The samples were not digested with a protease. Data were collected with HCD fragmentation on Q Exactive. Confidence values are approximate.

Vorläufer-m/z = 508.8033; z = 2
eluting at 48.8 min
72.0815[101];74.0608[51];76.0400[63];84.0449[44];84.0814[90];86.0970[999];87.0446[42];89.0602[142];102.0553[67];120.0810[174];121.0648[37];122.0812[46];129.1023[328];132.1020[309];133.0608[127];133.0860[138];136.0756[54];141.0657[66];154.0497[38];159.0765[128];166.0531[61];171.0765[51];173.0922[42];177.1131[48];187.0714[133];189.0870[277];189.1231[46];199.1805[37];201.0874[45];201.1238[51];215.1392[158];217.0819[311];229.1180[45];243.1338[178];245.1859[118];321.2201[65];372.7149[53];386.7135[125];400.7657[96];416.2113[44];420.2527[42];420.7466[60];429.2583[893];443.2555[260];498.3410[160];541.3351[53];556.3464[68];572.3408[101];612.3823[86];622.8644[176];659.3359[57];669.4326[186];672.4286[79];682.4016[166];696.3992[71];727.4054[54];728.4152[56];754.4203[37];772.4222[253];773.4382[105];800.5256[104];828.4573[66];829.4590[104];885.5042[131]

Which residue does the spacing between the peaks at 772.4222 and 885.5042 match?
The gap is 113.0820, which matches leucine or isoleucine (L/I), residue mass 113.0841.

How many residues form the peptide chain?
9 residues in total.

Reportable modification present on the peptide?
No reportable modification.

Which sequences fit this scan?
SEKAKDLIL (0.99)

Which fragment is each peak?
86.0970 = Imm-L/I | 217.0819 = b2 | 132.1020 = y1 | 189.0870 = a2 | 443.2555 = b8²⁺ | 772.4222 = b7 | 885.5042 = b8 | 386.7135 = b7²⁺ | 245.1859 = y2 | 800.5256 = y7 | 400.7657 = y7²⁺ | 84.0814 = Imm-K-NH3 | 672.4286 = y6 | 102.0553 = Imm-E | 659.3359 = b6 | 416.2113 = b4 | 84.0449 = Imm-E-H2O